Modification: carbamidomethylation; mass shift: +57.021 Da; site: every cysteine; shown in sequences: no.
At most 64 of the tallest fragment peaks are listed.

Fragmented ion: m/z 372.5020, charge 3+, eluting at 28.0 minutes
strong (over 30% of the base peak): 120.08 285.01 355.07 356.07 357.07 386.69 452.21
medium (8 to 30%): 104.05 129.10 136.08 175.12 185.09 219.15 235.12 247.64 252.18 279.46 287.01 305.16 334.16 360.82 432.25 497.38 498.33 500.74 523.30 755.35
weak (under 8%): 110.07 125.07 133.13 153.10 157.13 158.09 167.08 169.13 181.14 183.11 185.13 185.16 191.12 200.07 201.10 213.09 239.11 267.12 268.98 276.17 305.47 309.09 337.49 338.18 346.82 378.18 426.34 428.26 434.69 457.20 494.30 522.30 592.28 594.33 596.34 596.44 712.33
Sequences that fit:
1) DPMYDRYR (99%)
Molecular formula: C48H70N14O15S | Monoisotopic mass: 1114.4866 Da | Precursor mass error: -2.2 ppm | Matched intensity: 40% | Backbone bonds with an ion: 7 of 7 | Source protein: Nuclear receptor coactivator 5 (NCOA5, Q9HCD5) | Organism: Homo sapiens | Neutral mass: 1114.484 Da
What each peak is:
| m/z | ion |
|---|---|
| 175.12 | y1 +R |
| 338.18 | y2 +Y |
| 247.64 | y3++ +R |
| 305.16 | y4++ +D |
| 386.69 | y5++ +Y |
| 452.21 | y6++ +M |
| 500.74 | y7++ +P |
| 334.16 | y7+++ |
| 213.09 | b2 +DP |
| 158.09 | y1-NH3 |
| 592.28 | y4-NH3 |
| 755.35 | y5-NH3 |
| 378.18 | y5-NH3++ |
| 185.09 | a2 |
| 104.05 | imm. M |
| 136.08 | imm. Y |

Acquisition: The sample is from Homo sapiens. Enzyme: trypsin. The method of fragmentation was HCD.